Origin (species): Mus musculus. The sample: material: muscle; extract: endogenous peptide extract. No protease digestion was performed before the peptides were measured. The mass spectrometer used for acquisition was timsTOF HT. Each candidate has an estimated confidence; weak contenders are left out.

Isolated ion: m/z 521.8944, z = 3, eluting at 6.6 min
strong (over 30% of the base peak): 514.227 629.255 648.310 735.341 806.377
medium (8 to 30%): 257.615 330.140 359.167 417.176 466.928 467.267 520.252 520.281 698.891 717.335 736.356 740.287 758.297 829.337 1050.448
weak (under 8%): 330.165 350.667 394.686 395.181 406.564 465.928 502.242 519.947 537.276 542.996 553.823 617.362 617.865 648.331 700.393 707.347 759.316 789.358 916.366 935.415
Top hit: ERFSQSAEDPSSSH
How sure: confident, 99%
Close rivals: none
Formula: C63H94N20O27
Theoretical neutral mass: 1562.6597 Da
Explained intensity: 78%
Bond coverage: 8 of 13
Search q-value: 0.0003
Protein match: Seminal vesicle secretory protein 5 (Svs5, P30933)
Order not shown by the fragments: E1-S4, S12-H14
Interpreted peaks: 257.615: y(5)²⁺ | 330.140: y(3) | 359.167: b(6)-H2O²⁺ | 394.686: b(7)-H2O²⁺ | 395.181: b(7)-NH3²⁺ | 417.176: y(4) | 502.242: b(4)-H2O | 514.227: y(5) | 520.252: b(4) | 629.255: y(6) | 648.310: b(5) | 707.347: a(6) | 717.335: b(6)-H2O | 735.341: b(6) | 740.287: y(7)-H2O | 758.297: y(7) | 789.358: b(7)-NH3 | 806.377: b(7) | 829.337: y(8) | 916.366: y(9) | 935.415: b(8) | 1050.448: b(9)